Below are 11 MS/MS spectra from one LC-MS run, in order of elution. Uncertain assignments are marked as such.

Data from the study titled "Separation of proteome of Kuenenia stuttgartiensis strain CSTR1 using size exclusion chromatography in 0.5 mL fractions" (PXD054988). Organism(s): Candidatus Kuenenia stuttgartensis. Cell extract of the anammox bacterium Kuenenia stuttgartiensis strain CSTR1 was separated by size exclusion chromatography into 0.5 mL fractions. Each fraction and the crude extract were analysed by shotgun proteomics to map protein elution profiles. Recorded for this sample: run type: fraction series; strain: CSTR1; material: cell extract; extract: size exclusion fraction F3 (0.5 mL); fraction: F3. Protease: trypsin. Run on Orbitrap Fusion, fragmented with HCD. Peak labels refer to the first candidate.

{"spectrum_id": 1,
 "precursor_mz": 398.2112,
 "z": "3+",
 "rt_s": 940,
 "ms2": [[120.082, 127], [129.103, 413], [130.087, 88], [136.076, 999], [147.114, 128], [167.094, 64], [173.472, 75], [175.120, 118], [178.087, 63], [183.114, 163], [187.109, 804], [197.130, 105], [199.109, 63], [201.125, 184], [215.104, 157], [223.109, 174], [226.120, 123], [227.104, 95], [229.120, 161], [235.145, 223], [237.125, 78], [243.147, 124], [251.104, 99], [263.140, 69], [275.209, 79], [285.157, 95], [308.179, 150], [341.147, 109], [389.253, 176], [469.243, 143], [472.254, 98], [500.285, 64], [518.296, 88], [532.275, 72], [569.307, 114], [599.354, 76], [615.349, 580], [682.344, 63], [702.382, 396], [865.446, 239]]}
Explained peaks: y1 = 147.11; y2 = 275.21; y3 = 389.25; y4 = 518.30; y5 = 615.35; y5++ = 308.18; y6 = 702.38; y7 = 865.45; b2 = 229.12; y1-H2O = 129.10; y1-NH3 = 130.09; y4-H2O = 500.29; a2 = 201.13; int DV-CO = 187.11; int PE-CO = 199.11; int DV = 215.10; int YS-CO = 223.11; int PE = 227.10; int VY-CO = 235.15; int NK = 243.15; int YS = 251.10; int VY = 263.14; int PEN = 341.15; int PENK = 469.24; immonium Y = 136.08
Suggested sequence: LDVYSPENKK 0.99
Elemental formula: C53H85N13O18
Share of listed intensity explained: 80%
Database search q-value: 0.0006
Protein match: Putative hydroxylamine oxidoreductase hao (hao, Q1Q5N7)
Residues whose order the peaks leave open: L1-D2

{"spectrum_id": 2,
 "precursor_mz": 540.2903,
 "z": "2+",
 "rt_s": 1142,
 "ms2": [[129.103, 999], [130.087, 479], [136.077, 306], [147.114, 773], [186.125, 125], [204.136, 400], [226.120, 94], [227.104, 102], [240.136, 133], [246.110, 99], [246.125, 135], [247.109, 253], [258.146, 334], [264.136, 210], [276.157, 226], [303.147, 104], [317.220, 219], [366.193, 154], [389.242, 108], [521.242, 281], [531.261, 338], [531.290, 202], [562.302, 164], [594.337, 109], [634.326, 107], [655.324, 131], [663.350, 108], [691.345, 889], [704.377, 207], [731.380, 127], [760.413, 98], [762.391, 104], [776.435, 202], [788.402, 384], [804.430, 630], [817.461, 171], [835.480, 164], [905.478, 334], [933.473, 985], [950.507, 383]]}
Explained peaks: y1 = 147.11; y2 = 276.16; y3 = 389.24; y6 = 760.41; b4 = 562.30; b5 = 691.35; b6 = 804.43; b7 = 933.47; y1-H2O = 129.10; y1-NH3 = 130.09; y2-H2O = 258.15; b2-NH3 = 303.15; a5 = 663.35; a6 = 776.44; a7 = 905.48; p-H2O++ = 531.29; immonium Y = 136.08
Suggested sequence: YRLEELEK 0.99
Elemental formula: C48H78N12O16
Share of listed intensity explained: 61%
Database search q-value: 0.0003
Protein match: Malto-oligosyltrehalose synthase (treY, Q1Q1C4)
Residues whose order the peaks leave open: Y1-R2, L3-E4

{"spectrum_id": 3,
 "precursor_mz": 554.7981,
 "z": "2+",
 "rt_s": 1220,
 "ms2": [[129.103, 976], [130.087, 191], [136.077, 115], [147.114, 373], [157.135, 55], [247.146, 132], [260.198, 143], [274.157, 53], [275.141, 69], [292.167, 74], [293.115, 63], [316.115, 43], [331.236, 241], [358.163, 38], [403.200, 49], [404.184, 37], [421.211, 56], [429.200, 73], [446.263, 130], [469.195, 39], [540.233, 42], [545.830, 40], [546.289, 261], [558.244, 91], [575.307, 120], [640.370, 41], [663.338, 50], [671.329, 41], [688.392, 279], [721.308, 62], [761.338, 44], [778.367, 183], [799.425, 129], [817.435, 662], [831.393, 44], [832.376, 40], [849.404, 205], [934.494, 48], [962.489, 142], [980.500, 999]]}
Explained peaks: y1 = 147.11; y2 = 260.20; y3 = 331.24; y4 = 446.26; y5 = 575.31; y6 = 688.39; y7 = 817.44; y8 = 980.50; b2 = 292.17; b3 = 421.21; b5 = 663.34; b6 = 778.37; b7 = 849.40; b8 = 962.49; y1-H2O = 129.10; y1-NH3 = 130.09; y7-H2O = 799.43; b2-H2O = 274.16; b2-NH3 = 275.14; b3-H2O = 403.20; b3-NH3 = 404.18; b6-NH3 = 761.34; b7-H2O = 831.39; b7-NH3 = 832.38; a8 = 934.49; p-NH3++ = 546.29; int YE = 293.12; int EDA = 316.12; int LED = 358.16; int LEDA = 429.20; immonium Y = 136.08
Suggested sequence: KYELEDALK 0.99
Elemental formula: C50H81N11O17
Share of listed intensity explained: 92%
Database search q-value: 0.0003
Protein match: Large ribosomal subunit protein uL1 (rplA, Q1Q131)
Residues whose order the peaks leave open: none

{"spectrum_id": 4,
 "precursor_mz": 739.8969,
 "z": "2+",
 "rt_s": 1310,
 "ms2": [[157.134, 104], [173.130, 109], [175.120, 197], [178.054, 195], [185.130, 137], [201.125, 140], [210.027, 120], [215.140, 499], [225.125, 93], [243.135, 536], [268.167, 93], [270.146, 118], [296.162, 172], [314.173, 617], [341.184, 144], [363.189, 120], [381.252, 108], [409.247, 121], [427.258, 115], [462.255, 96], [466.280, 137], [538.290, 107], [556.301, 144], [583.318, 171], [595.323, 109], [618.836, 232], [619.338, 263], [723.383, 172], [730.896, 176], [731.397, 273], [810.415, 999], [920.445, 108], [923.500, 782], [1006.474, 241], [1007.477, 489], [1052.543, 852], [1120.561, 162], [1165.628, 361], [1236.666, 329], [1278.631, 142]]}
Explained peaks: y1 = 175.12; y3 = 466.28; y4 = 595.32; y5 = 723.38; y6 = 810.42; y7 = 923.50; y7++ = 462.26; y8 = 1052.54; y9 = 1165.63; y9++ = 583.32; y10 = 1236.67; y10++ = 618.84; b2 = 243.14; b3 = 314.17; b4 = 427.26; b5 = 556.30; b2-H2O = 225.13; b3-H2O = 296.16; b4-H2O = 409.25; b5-H2O = 538.29; a2 = 215.14; p-H2O++ = 730.90; int LA-CO = 157.13; int IS-CO = 173.13; int LA = 185.13; int IS = 201.13; y10++ isotope = 619.34; p-H2O++ isotope = 731.40
Suggested sequence: ELALEISQEYKR 0.99
Elemental formula: C65H107N17O22
Share of listed intensity explained: 80%
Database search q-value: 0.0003
Protein match: DNA-directed RNA polymerase subunit beta (rpoB, Q1Q128)
Residues whose order the peaks leave open: E1-L2, Y10-K11

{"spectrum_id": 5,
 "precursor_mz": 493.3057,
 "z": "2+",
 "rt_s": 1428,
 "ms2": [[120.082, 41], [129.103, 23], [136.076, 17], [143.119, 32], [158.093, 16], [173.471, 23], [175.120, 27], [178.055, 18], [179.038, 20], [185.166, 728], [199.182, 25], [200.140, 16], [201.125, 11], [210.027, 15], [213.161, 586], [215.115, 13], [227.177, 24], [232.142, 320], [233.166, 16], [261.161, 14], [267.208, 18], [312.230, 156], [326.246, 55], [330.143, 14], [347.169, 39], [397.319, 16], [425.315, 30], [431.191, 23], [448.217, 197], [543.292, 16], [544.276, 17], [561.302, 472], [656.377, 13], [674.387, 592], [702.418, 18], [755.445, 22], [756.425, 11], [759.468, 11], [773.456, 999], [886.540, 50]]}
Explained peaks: y1 = 175.12; y2 = 232.14; y3 = 347.17; y4 = 448.22; y5 = 561.30; y6 = 674.39; y7 = 773.46; y8 = 886.54; b2 = 213.16; b3 = 312.23; b4 = 425.32; y1-NH3 = 158.09; y2-NH3 = 215.12; y3-NH3 = 330.14; y4-NH3 = 431.19; y5-H2O = 543.29; y5-NH3 = 544.28; y6-H2O = 656.38; y7-H2O = 755.45; y7-NH3 = 756.43; a2 = 185.17; a4 = 397.32; int LL-CO = 199.18; int LL = 227.18; int IVL = 326.25
Suggested sequence: VIVLLTDGR 0.99
Elemental formula: C44H80N12O13
Share of listed intensity explained: 94%
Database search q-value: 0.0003
Protein match: BatA (KsCSTR_19110, Q1Q2F4)
Residues whose order the peaks leave open: none

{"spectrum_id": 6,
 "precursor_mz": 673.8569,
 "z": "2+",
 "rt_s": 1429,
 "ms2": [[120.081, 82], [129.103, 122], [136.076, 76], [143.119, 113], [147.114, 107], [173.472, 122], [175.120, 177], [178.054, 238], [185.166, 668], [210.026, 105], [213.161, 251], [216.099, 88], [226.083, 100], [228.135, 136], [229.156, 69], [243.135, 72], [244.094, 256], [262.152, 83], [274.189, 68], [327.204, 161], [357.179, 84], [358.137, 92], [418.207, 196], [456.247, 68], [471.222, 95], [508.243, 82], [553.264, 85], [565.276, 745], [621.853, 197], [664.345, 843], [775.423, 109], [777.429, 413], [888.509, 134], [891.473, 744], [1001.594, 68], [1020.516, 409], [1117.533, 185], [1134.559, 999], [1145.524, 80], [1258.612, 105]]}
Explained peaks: y1 = 175.12; y3 = 418.21; y4 = 565.28; y5 = 664.35; y6 = 777.43; y7 = 891.47; y8 = 1020.52; y9 = 1134.56; b2 = 213.16; b3 = 327.20; b4 = 456.25; y9-NH3 = 1117.53; b5-NH3 = 553.26; a2 = 185.17; int NE-CO = 216.10; int NE-H2O = 226.08; int LN = 228.14; int NE = 244.09; int LNE = 357.18; int NEN = 358.14; int LNEN = 471.22; immonium F = 120.08
Suggested sequence: VLNENLVFNER 0.99
Elemental formula: C59H95N17O19
Share of listed intensity explained: 78%
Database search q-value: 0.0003
Protein match: Anti-sigma factor RsrA (rsrA, Q1Q6G9)
Residues whose order the peaks leave open: V1-L2, N9-E10

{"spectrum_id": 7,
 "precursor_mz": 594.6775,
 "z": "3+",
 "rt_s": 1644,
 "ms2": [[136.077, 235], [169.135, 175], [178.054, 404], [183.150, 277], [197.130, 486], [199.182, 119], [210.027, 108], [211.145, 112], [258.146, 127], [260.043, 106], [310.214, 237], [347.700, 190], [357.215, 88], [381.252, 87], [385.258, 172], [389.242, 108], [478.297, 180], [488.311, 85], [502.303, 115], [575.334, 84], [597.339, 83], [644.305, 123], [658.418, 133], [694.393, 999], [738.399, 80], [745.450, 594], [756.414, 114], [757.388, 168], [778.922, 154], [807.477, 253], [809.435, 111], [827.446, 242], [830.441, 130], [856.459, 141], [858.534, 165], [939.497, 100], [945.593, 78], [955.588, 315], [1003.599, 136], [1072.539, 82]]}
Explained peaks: y3 = 389.24; y4 = 488.31; y6 = 658.42; y7 = 745.45; y8 = 858.53; y9 = 955.59; y9++ = 478.30; b6 = 756.41; b7 = 827.45; y2-H2O = 258.15; b5-H2O = 575.33; b6-H2O = 738.40; b7-H2O = 809.44; int SGIV = 357.22; immonium Y = 136.08
Suggested sequence: QHTIIYAPISGIVIEK 0.90
Elemental formula: C83H136N20O23
Share of listed intensity explained: 35%
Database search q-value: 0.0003
Protein match: Uncharacterized protein (KsCSTR_31700, Q1Q4X4)
Residues whose order the peaks leave open: Q1-Y6, G11-I12, I14-K16

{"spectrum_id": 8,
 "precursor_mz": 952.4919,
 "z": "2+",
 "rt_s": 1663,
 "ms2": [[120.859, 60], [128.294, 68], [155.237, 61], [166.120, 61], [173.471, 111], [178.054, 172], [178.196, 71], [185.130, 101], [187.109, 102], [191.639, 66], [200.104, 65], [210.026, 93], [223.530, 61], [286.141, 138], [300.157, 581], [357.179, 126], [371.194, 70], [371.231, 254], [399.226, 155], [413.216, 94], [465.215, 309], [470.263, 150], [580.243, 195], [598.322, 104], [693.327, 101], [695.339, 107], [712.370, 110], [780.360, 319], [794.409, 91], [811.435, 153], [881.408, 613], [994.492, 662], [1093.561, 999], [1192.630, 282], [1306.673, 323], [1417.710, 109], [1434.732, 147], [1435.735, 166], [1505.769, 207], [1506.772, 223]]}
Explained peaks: y4 = 465.22; y5 = 580.24; y6 = 693.33; y7 = 780.36; y8 = 881.41; y9 = 994.49; y10 = 1093.56; y11 = 1192.63; y12 = 1306.67; y13 = 1434.73; y14 = 1505.77; b2 = 185.13; b3 = 300.16; b4 = 399.23; b5 = 470.26; b6 = 598.32; b7 = 712.37; b8 = 811.44; y13-NH3 = 1417.71; b7-NH3 = 695.34; b8-NH3 = 794.41; a4 = 371.23; int AQ = 200.10; int ADV = 286.14; int ADVA = 357.18; int VAQN = 413.22; y13 isotope = 1435.74; y14 isotope = 1506.77
Suggested sequence: LADVAQNVVITSLDC(cam)GTK 0.99
Elemental formula: C80H138N22O29S
Share of listed intensity explained: 87%
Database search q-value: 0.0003
Protein match: DNA-directed RNA polymerase subunit beta' (rpoC, Q1Q127)
Residues whose order the peaks leave open: L1-A2, C15-K18

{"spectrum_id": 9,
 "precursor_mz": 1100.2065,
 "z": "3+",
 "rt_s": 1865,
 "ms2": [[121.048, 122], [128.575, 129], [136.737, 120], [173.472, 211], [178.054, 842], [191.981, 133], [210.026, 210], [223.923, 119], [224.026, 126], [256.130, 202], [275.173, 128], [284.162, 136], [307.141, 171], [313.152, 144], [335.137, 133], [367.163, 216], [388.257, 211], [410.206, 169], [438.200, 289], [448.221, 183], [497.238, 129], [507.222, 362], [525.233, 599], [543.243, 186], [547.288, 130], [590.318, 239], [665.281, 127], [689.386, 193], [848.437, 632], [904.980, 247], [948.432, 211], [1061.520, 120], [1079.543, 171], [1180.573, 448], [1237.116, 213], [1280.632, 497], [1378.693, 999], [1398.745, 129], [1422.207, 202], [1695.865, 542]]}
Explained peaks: y2 = 275.17; y3 = 388.26; y5 = 590.32; y6 = 689.39; y12 = 1398.75; y15 = 1695.87; y15++ = 848.44; y16++ = 904.98; y19++ = 1079.54; y21++ = 1180.57; y22++ = 1237.12; y23++ = 1280.63; y25++ = 1378.69; y26++ = 1422.21; b6 = 543.24; b4-H2O = 367.16; b5-H2O = 438.20; b6-H2O = 525.23; int TGP = 256.13; int SPV = 284.16; int GPAS = 313.15; int GDKF = 448.22
Suggested sequence: ETGPASPVSISDFSDIPEAGDKFYVVSDIQK 0.90
Elemental formula: C147H224N34O52
Share of listed intensity explained: 66%
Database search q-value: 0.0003
Protein match: Translation initiation factor IF-2 (infB, Q1Q1G5)
Residues whose order the peaks leave open: E1-A5, P7-V8, S11-D12, F13-D15, P17-A19, G20-V25, S27-D28, Q30-K31

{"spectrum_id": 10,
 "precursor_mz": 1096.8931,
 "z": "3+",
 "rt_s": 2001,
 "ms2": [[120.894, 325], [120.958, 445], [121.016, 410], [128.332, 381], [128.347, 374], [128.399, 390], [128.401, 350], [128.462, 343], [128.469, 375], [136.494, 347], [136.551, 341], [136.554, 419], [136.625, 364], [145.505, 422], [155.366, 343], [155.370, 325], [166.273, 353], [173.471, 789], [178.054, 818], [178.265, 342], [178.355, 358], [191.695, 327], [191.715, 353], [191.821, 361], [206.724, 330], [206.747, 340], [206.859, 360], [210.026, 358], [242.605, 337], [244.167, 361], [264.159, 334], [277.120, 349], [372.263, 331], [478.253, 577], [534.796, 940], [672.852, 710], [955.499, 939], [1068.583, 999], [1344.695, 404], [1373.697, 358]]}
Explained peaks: y2 = 244.17; y3 = 372.26; y12 = 1373.70; b9 = 955.50; b9++ = 478.25; b10 = 1068.58; b10++ = 534.80; b12 = 1344.70; b12++ = 672.85
Suggested sequence: RLNDNASLAIFELVETETDVNNSEEIKPK 0.60 or other 0.40

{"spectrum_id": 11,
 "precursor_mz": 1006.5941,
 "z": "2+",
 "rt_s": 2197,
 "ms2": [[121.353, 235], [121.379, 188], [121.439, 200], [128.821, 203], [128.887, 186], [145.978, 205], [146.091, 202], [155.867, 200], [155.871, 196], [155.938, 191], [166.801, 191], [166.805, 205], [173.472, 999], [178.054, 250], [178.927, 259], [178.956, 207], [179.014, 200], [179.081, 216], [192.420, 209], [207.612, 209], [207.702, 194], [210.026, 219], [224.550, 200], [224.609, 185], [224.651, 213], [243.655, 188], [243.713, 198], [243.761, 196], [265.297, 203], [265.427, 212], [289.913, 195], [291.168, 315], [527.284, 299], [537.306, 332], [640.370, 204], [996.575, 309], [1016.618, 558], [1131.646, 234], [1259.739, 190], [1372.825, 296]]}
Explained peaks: y3 = 291.17; y5 = 537.31; y10 = 1016.62; y11 = 1131.65; y12 = 1259.74; y13 = 1372.83; b5 = 527.28; b6 = 640.37; b9 = 996.58
Suggested sequence: DILQGIIKDPGLLVFVSGK 0.90
Elemental formula: C94H158N22O26
Share of listed intensity explained: 28%
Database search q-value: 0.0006
Residues whose order the peaks leave open: D1-G5, P10-V14, F15-V16, S17-K19